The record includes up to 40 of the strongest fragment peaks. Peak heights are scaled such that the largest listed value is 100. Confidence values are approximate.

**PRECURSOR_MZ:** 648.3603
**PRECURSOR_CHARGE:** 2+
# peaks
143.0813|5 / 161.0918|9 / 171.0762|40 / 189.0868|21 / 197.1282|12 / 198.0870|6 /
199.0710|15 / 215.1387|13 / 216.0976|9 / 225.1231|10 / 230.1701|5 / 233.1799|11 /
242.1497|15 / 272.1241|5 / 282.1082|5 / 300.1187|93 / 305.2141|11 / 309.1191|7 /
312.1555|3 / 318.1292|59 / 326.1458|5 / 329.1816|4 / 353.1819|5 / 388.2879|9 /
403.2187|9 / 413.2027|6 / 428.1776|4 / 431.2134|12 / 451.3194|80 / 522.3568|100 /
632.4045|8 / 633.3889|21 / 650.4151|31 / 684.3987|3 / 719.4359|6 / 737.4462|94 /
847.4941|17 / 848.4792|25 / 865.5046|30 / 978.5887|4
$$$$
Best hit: TSEIQSQAK(+304.21), probability 0.99
Mods: a TMTpro tag on K9 | Formula: C48[13C]7H95N13[15N]2O20 | Calculated mass: 1294.7053 Da | Explained intensity: 86% | Bond coverage: 7 of 8 | Taxon: Mus musculus
Annotated peaks: 161.0918: a2, 171.0762: b2-H2O, 189.0868: b2, 198.0870: QS-H2O internal, 216.0976: QS internal, 242.1497: IQ internal, 300.1187: b3-H2O, 305.2141: tag ion, 318.1292: b3, 329.1816: IQS internal, 403.2187: a4, 413.2027: b4-H2O, 431.2134: b4, 451.3194: y1, 522.3568: y2, 632.4045: y3-H2O, 633.3889: y3-NH3, 650.4151: y3, 719.4359: y4-H2O, 737.4462: y4, 847.4941: y5-H2O, 848.4792: y5-NH3, 865.5046: y5, 978.5887: y6

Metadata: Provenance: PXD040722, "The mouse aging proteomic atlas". organism=Mus musculus. Recorded for this sample: strain: C57BL/6J; genotype: wild type; mixed in run: ages 6, 15, 24 and 30 months. The digesting enzyme was trypsin. The spectra were recorded on Orbitrap Fusion Lumos.